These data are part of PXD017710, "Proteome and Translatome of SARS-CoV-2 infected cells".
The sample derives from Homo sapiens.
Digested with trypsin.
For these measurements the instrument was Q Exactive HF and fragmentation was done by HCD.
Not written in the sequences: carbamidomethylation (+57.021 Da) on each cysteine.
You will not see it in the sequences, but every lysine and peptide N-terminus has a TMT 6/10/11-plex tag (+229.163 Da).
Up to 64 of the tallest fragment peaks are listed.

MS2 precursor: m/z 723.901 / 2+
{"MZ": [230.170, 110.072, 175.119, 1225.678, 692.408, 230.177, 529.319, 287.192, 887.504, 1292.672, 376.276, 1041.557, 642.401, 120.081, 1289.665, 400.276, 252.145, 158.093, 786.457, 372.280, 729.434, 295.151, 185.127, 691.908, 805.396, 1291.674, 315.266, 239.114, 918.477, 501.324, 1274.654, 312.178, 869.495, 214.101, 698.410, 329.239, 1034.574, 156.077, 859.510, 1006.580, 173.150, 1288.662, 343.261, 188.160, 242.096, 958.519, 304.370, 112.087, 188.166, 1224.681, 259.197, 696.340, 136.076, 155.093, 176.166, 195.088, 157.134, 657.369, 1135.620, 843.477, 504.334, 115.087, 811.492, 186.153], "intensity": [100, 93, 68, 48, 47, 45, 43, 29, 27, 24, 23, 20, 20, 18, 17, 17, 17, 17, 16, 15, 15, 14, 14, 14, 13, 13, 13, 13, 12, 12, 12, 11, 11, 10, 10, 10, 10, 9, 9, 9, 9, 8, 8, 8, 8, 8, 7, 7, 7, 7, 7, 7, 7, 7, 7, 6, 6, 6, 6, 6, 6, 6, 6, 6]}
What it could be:
1. GLEISGTFTHR (confidence 0.99)
Elemental formula: C61[13C]4H104N17[15N]O19
Assignments: 230.170: intact tag, 110.072: imm(H), 175.119: y1, 529.319: b3, 287.192: b1, 887.504: b7, 642.401: b4, 120.081: imm(F), 400.276: b2, 158.093: y1-NH3, 786.457: b6, 372.280: a2, 729.434: b5, 295.151: y2-NH3, 805.396: y7, 239.114: internal-TH, 918.477: y8, 501.324: a3, 312.178: y2, 869.495: b7-H2O, 1034.574: b8, 859.510: a7, 1006.580: a8, 112.087: imm(R-NH3), 259.197: a1, 1135.620: b9